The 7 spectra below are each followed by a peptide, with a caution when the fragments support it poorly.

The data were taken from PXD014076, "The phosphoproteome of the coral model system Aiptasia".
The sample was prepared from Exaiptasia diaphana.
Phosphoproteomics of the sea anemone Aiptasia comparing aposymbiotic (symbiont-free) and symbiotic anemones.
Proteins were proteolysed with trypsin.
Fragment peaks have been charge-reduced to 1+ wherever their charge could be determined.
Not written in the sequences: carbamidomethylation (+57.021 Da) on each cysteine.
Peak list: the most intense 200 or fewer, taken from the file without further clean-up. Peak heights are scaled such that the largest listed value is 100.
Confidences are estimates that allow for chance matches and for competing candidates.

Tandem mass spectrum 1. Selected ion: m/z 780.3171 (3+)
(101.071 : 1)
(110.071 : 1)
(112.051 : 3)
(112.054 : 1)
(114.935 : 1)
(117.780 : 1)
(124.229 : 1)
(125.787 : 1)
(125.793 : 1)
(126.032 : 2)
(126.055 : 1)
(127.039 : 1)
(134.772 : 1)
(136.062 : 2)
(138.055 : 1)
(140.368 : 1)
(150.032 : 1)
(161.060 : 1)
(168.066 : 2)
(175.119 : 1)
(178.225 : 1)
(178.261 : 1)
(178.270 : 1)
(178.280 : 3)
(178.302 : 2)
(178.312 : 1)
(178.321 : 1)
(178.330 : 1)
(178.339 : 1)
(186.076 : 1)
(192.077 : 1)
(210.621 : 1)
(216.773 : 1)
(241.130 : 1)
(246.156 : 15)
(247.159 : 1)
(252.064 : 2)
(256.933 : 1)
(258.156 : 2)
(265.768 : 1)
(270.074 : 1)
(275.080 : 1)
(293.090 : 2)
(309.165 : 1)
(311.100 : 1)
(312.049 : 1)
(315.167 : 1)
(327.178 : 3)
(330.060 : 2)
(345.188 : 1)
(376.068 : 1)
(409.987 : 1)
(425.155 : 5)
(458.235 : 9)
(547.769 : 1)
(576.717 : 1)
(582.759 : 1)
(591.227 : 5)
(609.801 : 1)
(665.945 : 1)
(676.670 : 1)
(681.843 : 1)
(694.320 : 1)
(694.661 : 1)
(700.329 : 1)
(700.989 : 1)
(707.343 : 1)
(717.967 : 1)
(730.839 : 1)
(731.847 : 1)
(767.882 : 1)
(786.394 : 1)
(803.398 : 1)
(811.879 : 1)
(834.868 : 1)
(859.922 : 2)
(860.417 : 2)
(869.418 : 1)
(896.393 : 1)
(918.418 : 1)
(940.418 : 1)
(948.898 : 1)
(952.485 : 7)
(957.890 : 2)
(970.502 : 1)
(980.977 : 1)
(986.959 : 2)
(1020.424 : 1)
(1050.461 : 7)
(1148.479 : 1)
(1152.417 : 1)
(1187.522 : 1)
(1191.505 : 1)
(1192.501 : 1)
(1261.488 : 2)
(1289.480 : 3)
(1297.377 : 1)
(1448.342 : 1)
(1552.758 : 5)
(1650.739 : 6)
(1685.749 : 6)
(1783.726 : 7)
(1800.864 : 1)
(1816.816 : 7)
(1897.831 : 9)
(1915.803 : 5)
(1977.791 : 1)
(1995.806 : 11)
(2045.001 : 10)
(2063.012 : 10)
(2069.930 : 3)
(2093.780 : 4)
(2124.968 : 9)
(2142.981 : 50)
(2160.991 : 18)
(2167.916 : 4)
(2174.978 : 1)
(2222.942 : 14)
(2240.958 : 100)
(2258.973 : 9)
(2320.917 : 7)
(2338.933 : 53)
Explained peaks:
175.119  y1 +R
246.156  y2 +A
458.235  y4 +PD
1050.461  y9
1187.522  y10 +H
1650.739  y15
957.890  y17(2+) +PS[+79.9663]
258.156  b2 +TR
425.155  b3 +S[+79.9663]
1152.417  b10
576.717  b10(2+)
1289.480  b11 +H
2093.780  b18
952.485  y9-H3PO4
1552.758  y15-H3PO4
1816.816  y17-H3PO4
948.898  y17-H2O(2+)
241.130  b2-NH3
327.178  b3-H3PO4
591.227  b5-H3PO4
1191.505  b11-H3PO4
1783.726  b16-H3PO4
1995.806  b18-H3PO4
1261.488  a11
2338.933  prec
101.071  Imm-Q
110.071  Imm-H
247.159  y2 M+1
1192.501  b11-H3PO4 M+1
What it could be:
- TRS[+79.9663]PS[+79.9663]PTHGAHPQSIS[+79.9663]PDAR: 0.65
- TRS[+79.9663]PS[+79.9663]PTHGAHPQS[+79.9663]ISPDAR: 0.20
Localization is not certain.

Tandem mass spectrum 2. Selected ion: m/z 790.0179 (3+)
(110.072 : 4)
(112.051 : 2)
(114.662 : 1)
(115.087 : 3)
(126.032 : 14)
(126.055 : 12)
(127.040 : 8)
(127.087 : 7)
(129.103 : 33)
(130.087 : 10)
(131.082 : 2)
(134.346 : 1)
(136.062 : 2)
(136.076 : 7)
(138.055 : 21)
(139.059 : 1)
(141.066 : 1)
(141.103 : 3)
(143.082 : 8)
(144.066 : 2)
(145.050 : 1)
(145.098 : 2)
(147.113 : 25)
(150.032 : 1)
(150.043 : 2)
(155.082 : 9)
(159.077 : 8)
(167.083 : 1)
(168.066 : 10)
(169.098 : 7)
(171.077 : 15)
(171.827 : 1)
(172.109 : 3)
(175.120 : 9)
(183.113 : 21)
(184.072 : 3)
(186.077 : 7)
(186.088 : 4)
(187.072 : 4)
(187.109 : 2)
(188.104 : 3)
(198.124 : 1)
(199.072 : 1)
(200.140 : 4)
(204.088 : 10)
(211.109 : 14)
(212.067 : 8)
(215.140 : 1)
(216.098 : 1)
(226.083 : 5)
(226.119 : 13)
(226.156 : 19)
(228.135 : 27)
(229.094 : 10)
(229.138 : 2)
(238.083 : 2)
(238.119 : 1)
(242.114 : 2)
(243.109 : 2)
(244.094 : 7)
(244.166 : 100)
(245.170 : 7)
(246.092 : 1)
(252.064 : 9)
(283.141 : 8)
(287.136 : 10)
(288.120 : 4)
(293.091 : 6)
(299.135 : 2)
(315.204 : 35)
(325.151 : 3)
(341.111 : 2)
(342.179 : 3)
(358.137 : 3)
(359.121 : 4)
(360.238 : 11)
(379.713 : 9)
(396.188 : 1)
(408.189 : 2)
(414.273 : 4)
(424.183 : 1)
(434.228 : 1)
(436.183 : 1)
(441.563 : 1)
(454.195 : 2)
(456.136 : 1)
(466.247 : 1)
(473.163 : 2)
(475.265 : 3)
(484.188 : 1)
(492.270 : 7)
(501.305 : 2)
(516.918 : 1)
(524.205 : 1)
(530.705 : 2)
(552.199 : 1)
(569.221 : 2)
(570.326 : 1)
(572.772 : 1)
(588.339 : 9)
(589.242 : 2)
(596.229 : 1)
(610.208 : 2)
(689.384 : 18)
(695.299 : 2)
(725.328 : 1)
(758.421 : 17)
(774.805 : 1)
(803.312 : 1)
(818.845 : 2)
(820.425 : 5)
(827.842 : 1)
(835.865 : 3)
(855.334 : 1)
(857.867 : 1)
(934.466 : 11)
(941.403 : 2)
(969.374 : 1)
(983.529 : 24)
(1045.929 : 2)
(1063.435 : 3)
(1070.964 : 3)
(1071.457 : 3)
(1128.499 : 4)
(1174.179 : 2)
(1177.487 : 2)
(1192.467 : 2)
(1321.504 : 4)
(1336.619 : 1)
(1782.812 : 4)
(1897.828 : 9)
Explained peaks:
147.113  y1 +K
244.166  y2 +P
315.204  y3 +A
414.273  y4 +V
501.305  y5 +S
588.339  y6 +S
689.384  y7 +T
820.425  y8 +M
934.466  y9 +N
1897.828  y17
1070.964  y19(2+) +NE
228.135  b2 +IN
342.179  b3 +N
1063.435  b9
1177.487  b10 +N
129.103  y1-H2O
130.087  y1-NH3
226.156  y2-H2O
570.326  y6-H2O
211.109  b2-NH3
325.151  b3-NH3
454.195  b4-NH3
200.140  a2
358.137  int. NNE
229.138  b2 M+1
245.170  y2 M+1
1071.457  y19(2+) M+1
What it could be:
- INNEDLNNNNQENMTSSVAPK, carrying a sodium ion in place of a proton (+21.982 Da) at an undetermined site: 0.90

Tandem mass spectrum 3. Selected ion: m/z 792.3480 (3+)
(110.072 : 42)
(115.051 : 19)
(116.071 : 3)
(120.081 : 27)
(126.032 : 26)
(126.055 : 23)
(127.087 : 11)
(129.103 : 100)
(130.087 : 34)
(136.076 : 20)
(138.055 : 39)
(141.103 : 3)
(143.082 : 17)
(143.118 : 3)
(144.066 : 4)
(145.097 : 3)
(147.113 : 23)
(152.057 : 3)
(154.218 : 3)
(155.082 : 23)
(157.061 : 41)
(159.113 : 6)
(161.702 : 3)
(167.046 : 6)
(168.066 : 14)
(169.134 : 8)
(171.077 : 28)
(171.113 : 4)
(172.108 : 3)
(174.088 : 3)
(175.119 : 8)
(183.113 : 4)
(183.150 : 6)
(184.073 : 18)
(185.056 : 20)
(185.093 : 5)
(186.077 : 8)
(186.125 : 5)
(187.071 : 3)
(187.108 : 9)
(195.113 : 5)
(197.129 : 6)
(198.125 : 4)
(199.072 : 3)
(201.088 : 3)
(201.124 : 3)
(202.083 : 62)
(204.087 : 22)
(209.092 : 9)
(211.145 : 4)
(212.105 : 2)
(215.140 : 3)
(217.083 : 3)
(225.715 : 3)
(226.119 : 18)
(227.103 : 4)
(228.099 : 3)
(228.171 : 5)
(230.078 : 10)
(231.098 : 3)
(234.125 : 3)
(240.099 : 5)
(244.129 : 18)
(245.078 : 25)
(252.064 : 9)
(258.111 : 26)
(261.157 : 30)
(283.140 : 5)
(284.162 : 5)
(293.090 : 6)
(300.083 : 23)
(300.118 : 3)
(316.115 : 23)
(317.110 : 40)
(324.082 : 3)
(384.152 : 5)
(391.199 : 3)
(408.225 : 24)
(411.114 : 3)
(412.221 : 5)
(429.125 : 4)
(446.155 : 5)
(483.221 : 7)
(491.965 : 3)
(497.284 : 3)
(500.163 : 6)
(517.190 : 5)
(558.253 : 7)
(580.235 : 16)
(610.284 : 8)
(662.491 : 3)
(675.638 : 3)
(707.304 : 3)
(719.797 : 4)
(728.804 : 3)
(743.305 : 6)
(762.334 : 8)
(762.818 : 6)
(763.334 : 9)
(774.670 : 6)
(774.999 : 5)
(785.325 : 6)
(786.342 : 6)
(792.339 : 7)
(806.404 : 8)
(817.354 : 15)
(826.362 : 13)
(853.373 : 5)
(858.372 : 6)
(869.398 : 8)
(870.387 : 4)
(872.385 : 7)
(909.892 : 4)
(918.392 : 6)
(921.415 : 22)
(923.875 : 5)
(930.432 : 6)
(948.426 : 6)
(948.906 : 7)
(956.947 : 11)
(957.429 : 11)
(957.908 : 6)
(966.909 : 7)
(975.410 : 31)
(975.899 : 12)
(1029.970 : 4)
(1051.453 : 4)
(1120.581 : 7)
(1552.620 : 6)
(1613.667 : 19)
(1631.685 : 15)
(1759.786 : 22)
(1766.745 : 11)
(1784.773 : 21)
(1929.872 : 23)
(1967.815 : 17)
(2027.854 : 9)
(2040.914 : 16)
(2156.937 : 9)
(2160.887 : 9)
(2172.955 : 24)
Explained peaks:
147.113  y1 +K
261.157  y2 +N
408.225  y3 +F
610.284  y5 +SD
806.404  y7 +PV
1631.685  y14
1759.786  y15 +K
1029.970  y18(2+) +EAV
202.083  b2 +SN
317.110  b3 +D
446.155  b4 +E
517.190  b5 +A
785.325  b14(2+)
1967.815  b18
129.103  y1-H2O
130.087  y1-NH3
244.129  y2-NH3
391.199  y3-NH3
1613.667  y14-H2O
921.415  y16-NH3(2+)
2040.914  y18-H2O
2156.937  y19-NH3
184.073  b2-H2O
185.056  b2-NH3
300.083  b3-NH3
429.125  b4-NH3
500.163  b5-NH3
1552.620  b14-NH3
918.392  b17-NH3(2+)
975.410  b18-H2O(2+)
975.899  b18-NH3(2+)
174.088  a2
786.342  prec-H2O(3+)
284.162  int. SPV
316.115  int. DEA
120.081  Imm-F
What it could be:
- SNDEAVKELTENNSPVSDFNK with a calcium ion in place of two protons (+37.947 Da) (unlocalised): 0.90

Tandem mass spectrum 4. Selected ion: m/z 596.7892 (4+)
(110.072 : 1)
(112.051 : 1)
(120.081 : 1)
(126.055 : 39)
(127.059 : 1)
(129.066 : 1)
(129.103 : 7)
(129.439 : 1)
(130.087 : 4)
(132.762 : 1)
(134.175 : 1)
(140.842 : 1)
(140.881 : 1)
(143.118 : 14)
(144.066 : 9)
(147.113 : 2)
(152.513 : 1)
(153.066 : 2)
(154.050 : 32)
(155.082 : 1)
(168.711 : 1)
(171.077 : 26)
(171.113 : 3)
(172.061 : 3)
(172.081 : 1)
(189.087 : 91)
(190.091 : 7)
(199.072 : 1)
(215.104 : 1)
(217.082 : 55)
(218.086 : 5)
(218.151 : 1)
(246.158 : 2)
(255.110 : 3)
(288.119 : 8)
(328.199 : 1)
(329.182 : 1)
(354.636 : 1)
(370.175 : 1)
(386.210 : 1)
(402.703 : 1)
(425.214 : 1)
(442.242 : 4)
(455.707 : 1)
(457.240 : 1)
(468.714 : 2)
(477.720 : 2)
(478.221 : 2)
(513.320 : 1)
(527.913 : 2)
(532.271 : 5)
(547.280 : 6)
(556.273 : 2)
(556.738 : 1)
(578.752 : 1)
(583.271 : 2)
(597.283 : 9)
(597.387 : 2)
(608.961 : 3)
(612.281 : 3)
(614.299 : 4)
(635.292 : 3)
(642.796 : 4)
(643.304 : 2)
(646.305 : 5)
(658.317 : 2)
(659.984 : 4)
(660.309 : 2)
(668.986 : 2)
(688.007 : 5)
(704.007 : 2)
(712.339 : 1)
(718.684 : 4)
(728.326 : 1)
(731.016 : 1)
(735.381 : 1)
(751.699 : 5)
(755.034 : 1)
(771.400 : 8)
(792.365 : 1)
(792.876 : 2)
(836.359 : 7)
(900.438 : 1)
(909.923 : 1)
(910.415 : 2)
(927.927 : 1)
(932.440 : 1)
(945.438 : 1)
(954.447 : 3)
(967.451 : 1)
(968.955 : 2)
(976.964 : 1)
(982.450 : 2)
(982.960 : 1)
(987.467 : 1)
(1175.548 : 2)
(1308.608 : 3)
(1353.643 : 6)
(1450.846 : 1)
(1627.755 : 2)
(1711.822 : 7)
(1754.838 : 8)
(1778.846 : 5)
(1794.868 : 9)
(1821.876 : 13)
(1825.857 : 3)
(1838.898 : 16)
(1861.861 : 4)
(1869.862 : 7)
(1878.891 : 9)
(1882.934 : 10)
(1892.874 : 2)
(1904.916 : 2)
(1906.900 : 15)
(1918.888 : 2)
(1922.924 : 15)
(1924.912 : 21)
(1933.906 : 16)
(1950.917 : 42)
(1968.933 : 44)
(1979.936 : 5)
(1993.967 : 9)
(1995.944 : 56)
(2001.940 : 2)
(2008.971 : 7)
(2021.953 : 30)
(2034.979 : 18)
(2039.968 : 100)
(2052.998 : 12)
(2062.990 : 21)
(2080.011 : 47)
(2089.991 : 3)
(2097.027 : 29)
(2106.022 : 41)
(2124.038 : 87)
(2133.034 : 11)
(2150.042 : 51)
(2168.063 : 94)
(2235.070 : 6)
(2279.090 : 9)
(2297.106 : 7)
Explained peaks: none
What it could be: no peptide assigned

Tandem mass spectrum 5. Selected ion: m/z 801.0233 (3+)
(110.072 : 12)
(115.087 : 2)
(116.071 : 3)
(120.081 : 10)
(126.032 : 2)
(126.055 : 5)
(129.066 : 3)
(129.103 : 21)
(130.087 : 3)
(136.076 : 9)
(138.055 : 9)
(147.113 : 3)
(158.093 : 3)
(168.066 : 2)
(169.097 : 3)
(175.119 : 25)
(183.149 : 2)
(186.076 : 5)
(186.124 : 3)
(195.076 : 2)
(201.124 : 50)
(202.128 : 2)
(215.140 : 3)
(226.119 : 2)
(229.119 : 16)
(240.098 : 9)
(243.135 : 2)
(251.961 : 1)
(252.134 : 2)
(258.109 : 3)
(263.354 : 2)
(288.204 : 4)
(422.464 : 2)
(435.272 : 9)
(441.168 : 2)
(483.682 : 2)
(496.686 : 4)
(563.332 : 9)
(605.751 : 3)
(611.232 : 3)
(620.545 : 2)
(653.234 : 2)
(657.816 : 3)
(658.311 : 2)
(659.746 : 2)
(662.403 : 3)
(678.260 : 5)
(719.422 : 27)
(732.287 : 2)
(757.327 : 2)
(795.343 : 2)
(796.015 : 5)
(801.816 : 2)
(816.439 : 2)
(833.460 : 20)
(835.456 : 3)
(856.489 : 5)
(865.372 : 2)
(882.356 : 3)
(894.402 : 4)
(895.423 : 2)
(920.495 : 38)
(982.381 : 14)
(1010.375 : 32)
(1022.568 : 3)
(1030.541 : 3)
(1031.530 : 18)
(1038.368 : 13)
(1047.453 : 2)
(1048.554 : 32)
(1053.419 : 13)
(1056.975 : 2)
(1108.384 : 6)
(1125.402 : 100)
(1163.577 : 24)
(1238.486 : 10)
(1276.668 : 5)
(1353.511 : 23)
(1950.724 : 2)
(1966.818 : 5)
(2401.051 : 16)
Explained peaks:
175.119  y1 +R
288.204  y2 +I
435.272  y3 +F
563.332  y4 +Q
662.403  y5 +V
719.422  y6 +G
833.460  y7 +N
920.495  y8 +S
1048.554  y9 +Q
1163.577  y10 +D
1276.668  y11 +I
894.402  y15(2+)
229.119  b2 +DL
1010.375  b8
1125.402  b9 +D
1238.486  b10 +I
1353.511  b11 +D
158.093  y1-NH3
816.439  y7-NH3
1030.541  y9-H2O
1031.530  y9-NH3
1108.384  b9-NH3
201.124  a2
982.381  a8
795.343  prec-NH3(3+)
2401.051  prec
215.140  int. LE-CO
240.098  int. EQ-H2O
243.135  int. LE
258.109  int. EQ
120.081  Imm-F
202.128  a2 M+1
What it could be:
- DLEQQTQEDIDQSNGVQFIR, carrying a calcium ion in place of two protons (+37.947 Da) at an undetermined site: 0.90

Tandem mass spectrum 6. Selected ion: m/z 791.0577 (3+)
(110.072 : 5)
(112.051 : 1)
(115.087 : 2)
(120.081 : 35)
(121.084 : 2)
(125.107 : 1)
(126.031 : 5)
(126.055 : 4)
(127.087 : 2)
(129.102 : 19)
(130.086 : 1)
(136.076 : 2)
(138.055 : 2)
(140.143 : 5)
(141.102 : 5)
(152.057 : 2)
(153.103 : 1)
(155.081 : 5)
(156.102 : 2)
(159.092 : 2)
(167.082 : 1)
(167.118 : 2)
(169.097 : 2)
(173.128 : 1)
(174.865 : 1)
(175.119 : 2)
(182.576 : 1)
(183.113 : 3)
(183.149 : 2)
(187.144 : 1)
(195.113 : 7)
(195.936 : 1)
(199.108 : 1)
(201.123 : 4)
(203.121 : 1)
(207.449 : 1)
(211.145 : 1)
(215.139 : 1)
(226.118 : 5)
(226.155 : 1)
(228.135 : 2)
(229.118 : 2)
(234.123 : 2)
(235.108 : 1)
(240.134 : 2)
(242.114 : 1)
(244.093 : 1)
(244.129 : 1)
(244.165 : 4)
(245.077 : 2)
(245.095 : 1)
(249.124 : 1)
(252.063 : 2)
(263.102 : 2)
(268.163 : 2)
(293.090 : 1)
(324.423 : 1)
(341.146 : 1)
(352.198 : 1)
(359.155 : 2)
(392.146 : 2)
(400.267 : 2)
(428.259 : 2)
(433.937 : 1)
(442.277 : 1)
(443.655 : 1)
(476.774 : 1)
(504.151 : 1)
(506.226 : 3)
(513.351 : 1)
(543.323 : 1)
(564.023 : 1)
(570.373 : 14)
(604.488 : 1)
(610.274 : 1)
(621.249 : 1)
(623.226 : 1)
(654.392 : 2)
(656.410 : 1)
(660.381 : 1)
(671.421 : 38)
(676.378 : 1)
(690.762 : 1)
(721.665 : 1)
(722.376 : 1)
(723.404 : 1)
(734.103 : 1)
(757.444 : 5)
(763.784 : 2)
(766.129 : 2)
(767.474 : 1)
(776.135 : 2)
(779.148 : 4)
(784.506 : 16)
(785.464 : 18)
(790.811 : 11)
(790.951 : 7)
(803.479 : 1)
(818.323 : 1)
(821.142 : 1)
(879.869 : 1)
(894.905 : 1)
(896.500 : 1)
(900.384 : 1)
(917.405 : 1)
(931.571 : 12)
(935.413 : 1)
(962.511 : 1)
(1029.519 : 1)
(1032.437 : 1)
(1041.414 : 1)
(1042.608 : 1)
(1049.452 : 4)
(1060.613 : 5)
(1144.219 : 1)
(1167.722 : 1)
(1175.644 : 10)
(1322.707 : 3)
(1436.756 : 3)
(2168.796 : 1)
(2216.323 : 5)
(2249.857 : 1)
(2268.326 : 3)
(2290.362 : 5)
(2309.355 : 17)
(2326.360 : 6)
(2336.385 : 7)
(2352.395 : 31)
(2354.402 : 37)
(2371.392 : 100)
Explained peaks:
244.165  y2 +PK
400.267  y3 +R
513.351  y4 +L
570.373  y5 +G
671.421  y6 +T
784.506  y7 +L
931.571  y8 +F
1060.613  y9 +E
1175.644  y10 +D
1322.707  y11 +F
1436.756  y12 +N
263.102  b2 +FD
506.226  b4 +KD
621.249  b5 +N[+0.9840]
935.413  b9
1049.452  b10 +N
129.102  y1-H2O
130.086  y1-NH3
226.155  y2-H2O
654.392  y6-NH3
767.474  y7-NH3
1042.608  y9-H2O
245.095  b2-H2O
917.405  b9-H2O
1032.437  b10-NH3
235.108  a2
359.155  int. DKD
392.146  int. FDE
428.259  int. TGLR
120.081  Imm-F
121.084  Imm-F M+1
What it could be:
- FDKDN[+0.9840]GGSLNFDEFLTGLRPK: 0.85
Mods: deamidation on N5

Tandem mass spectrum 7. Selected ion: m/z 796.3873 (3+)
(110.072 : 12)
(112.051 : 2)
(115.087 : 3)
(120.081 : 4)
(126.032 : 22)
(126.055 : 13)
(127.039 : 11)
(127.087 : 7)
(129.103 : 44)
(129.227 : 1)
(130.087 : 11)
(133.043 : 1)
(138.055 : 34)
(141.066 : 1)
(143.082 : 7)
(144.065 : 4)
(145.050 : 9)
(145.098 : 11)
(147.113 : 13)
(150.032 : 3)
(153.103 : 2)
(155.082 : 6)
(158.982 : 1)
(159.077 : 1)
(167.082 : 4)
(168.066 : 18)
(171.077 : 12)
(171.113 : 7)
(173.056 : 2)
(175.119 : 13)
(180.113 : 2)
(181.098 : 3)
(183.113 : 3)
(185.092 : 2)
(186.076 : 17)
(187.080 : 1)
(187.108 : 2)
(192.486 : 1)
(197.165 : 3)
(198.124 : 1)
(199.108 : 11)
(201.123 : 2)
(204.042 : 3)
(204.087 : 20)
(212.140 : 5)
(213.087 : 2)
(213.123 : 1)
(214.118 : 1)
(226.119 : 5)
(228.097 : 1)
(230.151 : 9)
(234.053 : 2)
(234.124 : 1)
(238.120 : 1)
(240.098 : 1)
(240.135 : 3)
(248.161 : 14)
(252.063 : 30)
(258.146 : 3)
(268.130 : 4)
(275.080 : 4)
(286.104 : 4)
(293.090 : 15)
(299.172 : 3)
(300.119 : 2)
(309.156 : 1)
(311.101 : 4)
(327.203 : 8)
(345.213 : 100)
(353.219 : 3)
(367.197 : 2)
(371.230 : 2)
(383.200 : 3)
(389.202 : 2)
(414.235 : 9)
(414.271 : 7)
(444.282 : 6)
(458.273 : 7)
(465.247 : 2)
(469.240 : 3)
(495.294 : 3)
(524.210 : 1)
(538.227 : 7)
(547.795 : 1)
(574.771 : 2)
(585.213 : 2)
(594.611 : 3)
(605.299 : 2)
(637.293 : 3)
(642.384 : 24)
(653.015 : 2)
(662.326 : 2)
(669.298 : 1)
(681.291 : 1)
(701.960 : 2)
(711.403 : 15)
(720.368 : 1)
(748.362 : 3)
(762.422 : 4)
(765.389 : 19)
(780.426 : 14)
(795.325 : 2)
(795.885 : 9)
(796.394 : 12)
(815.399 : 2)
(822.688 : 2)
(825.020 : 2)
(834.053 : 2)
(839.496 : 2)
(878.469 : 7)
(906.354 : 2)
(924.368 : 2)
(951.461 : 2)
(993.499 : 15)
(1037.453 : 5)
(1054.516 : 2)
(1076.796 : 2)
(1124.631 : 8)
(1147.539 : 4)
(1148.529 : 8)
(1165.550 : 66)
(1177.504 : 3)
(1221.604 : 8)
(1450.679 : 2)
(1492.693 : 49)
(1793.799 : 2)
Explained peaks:
147.113  y1 +K
248.161  y2 +T
345.213  y3 +P
444.282  y4 +V
642.384  y6 +PT
469.240  y8(2+) +KS[+79.9663]
371.230  b3 +KLE
765.389  b6 +EQH
383.200  b6(2+)
878.469  b7 +L
993.499  b8 +N[+0.9840]
1165.550  b10 +GD
1450.679  b13 +PST
129.103  y1-H2O
130.087  y1-NH3
230.151  y2-H2O
327.203  y3-H2O
711.403  y7-H3PO4
839.496  y8-H3PO4
1124.631  y11-H3PO4
353.219  b3-H2O
748.362  b6-NH3
1147.539  b10-H2O
1148.529  b10-NH3
574.771  b10-NH3(2+)
796.394  prec(3+)
300.119  int. DPS
414.235  int. PSTK
524.210  int. EEQH
110.072  Imm-H
What it could be:
- KLEEQHLN[+0.9840]GDPSTKS[+79.9663]PTVPTK: 0.90
Mods: deamidation on N8 and phosphorylation on S15